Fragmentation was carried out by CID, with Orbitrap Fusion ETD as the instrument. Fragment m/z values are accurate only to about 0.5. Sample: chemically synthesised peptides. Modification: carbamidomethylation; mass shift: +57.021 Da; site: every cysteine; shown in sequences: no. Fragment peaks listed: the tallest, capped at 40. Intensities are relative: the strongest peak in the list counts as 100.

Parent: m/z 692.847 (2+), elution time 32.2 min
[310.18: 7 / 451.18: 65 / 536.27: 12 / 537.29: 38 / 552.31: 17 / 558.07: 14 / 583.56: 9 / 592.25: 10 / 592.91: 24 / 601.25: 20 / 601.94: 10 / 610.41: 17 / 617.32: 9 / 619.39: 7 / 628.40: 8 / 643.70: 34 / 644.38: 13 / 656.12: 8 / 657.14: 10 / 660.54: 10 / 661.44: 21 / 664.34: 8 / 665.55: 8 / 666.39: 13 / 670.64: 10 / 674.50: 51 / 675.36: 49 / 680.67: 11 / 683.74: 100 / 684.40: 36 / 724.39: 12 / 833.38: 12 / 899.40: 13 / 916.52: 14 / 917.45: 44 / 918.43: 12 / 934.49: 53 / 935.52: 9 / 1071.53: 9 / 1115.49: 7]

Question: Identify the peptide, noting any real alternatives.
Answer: {"QNAPHITATPTSF": "99%"}

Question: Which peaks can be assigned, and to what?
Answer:
parent-H2O++: 683.74
y4+: 451.18
b9+: 934.49
b9-NH3+: 917.45
b6+: 661.44
b12++: 610.41
y5+: 552.31
b9-H2O+: 916.52
b6-NH3+: 644.38
y7+: 724.39
b9-NH3+ 13C: 918.43
b8+: 833.38
y10++: 536.27
y10+: 1071.53
b9+ 13C: 935.52
b11-NH3+: 1115.49

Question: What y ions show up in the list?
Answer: y4, y5, y7 and y10.

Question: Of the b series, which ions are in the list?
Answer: b6, b8, b9 and b12.

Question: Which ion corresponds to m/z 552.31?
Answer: It is y5+ at m/z 552.31: the last 5 residues (TPTSF), charge 1+.